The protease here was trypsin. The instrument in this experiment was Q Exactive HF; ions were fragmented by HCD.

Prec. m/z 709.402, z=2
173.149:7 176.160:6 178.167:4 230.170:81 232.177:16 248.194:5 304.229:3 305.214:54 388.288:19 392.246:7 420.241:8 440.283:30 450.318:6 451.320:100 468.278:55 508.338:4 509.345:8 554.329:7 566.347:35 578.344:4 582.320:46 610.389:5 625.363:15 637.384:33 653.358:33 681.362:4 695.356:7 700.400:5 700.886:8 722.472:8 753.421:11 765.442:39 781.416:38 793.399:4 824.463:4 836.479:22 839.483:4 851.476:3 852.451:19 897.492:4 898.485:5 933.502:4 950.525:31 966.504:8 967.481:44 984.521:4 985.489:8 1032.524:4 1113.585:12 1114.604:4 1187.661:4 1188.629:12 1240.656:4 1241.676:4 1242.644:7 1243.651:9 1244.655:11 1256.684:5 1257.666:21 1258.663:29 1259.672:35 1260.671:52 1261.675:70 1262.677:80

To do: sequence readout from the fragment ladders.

Precursor neutral mass is 1416.789 Da (m/z 709.402, charge state 2+).

y-ion series, C-terminus onward, starting at 19.018 (water plus a proton):
y1 451.320: +432.302 = K(+304.21)
y2 566.347: +115.027 = D
y3 637.384: +71.037 = A
y? 765.442: +128.058 = a mass that would fit Q, or A + G
y? 836.479: +71.037 = A
y? 950.525: +114.046 = N
From the final y ion to the full peptide (MH+): 467.27 = Y with the terminal +304.21

b series | from N-terminus | start H+ (1.007):
b1 468.278: +467.271 = Y with the terminal +304.21
b2 582.320: +114.042 = N
b3 653.358: +71.038 = A
b? 781.416: +128.058 = a mass that would fit Q, or A + G
b? 852.451: +71.035 = A
b? 967.481: +115.030 = D
Spacing between the final b ion and MH+ minus water: 432.31 = K(+304.21)

These steps get as far as [TMTpro]-YNA[gap 128.058]ADK[TMTpro], leaving the gaps open.

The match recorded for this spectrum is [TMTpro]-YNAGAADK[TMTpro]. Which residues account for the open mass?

GA accounts for the 128.058 gap (calc. 128.059).
Peptide mass: 1416.786 Da (calculated).

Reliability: 0.99
Identified fragments: [(305.214, "whole tag"), (440.283, "a1"), (451.320, "y1"), (468.278, "b1"), (554.329, "a2"), (566.347, "y2"), (582.320, "b2"), (625.363, "a3"), (637.384, "y3"), (653.358, "b3"), (700.400, "precursor-H2O++"), (700.886, "precursor-NH3++"), (753.421, "a5"), (765.442, "y5"), (781.416, "b5"), (824.463, "a6"), (836.479, "y6"), (852.451, "b6"), (933.502, "y7-NH3"), (950.525, "y7"), (967.481, "b7")]